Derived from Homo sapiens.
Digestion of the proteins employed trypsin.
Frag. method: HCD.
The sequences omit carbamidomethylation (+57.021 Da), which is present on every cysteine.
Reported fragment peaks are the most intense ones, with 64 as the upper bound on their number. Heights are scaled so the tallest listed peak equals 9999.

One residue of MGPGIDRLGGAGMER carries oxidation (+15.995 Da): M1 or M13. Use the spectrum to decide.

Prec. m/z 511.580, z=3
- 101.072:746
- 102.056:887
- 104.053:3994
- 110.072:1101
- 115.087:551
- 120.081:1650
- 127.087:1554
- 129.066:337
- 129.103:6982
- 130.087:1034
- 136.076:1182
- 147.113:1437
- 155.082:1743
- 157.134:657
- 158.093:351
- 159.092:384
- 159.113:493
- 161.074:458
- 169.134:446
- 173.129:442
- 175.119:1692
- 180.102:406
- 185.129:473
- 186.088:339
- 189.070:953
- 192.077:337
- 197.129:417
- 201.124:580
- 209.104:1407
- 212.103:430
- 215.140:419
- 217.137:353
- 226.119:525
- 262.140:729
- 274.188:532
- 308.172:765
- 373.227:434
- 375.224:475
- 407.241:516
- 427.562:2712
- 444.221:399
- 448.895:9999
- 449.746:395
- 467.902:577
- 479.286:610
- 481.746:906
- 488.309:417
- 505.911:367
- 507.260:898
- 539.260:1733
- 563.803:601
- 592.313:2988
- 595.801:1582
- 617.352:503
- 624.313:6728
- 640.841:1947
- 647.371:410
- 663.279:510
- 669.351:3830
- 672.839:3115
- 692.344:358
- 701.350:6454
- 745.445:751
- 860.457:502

Agreement with y12^2 at 624.313, y13^2 at 672.839 and y14^2 at 701.350 is found for M13 but not for M1. The residue carrying it is M13: MGPGIDRLGGAGM[+15.9949]ER.

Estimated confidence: secure
Labelled peaks:
175.119: y1
481.746: y9^2
539.260: y10^2
595.801: y11^2
624.313: y12^2
672.839: y13^2
448.895: y13^3
701.350: y14^2
467.902: y14^3
189.070: b2
158.093: y1-NH3
444.221: y4-CH4SO
449.746: y9-CH4SO^2
507.260: y10-CH4SO^2
563.803: y11-CH4SO^2
592.313: y12-CH4SO^2
640.841: y13-CH4SO^2
669.351: y14-CH4SO^2
692.344: y14-H2O^2
161.074: a2
505.911: precursor-NH3^3
186.088: int(GGA)
212.103: int(GPG)
102.056: imm E
104.053: imm M